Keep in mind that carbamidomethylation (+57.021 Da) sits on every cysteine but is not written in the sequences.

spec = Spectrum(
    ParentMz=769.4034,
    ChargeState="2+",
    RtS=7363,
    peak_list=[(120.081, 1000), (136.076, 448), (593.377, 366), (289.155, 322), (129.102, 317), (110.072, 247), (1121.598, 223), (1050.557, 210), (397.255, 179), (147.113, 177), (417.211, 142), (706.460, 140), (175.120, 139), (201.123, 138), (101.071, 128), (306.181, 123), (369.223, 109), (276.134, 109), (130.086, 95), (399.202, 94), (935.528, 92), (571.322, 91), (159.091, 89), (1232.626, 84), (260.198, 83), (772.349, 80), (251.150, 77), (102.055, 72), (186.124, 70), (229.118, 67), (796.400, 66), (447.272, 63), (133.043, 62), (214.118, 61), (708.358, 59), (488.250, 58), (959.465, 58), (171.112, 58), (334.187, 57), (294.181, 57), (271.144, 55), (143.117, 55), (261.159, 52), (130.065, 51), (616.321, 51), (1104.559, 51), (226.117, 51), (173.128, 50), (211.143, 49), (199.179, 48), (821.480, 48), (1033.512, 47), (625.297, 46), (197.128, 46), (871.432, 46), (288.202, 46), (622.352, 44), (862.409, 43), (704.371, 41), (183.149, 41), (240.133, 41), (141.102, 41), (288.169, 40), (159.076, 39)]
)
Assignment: [Formyl]-LFQADNDLPVHLK, highly likely
Modifications: formylation on the N-terminus | Theoretical neutral mass: 1536.7936 Da | Organism: Mus musculus | Neutral mass: 1536.792 Da | Order not shown by the fragments: L1-F2, P9-V10
Marked peaks:
mz,ion
101.071,Q immonium
110.072,H immonium
120.081,F immonium
129.102,y_1-H2O
130.086,y_1-NH3
147.113,y_1
183.149,LP-CO internal
197.128,PV internal
201.123,DL-CO internal
211.143,LP internal
229.118,DL internal
251.150,HL internal
260.198,y_2
261.159,a_2
271.144,b_2-H2O
276.134,FQ internal
289.155,b_2
334.187,PVH internal
397.255,y_3
399.202,b_3-H2O
417.211,b_3
447.272,LPVH internal
488.250,b_4
593.377,y_5
616.321,y_11-H2O^2
706.460,y_6
821.480,y_7
935.528,y_8
1050.557,y_9
1104.559,y_10-NH3
1121.598,y_10
1232.626,y_11-NH3

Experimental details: Sample origin: Mus musculus. Label-free quantitative proteomics of integral membrane fractions from brain and other organs of adult wild-type mice, used to compare the abundance of calcium transport systems (PMCA, NCX, SERCA) across tissues. There is one run per tissue. Conditions of this sample: genotype: wild type; material: heart; extract: integral membrane fraction (carbonate-extracted); time: adult. Digestion enzyme: trypsin.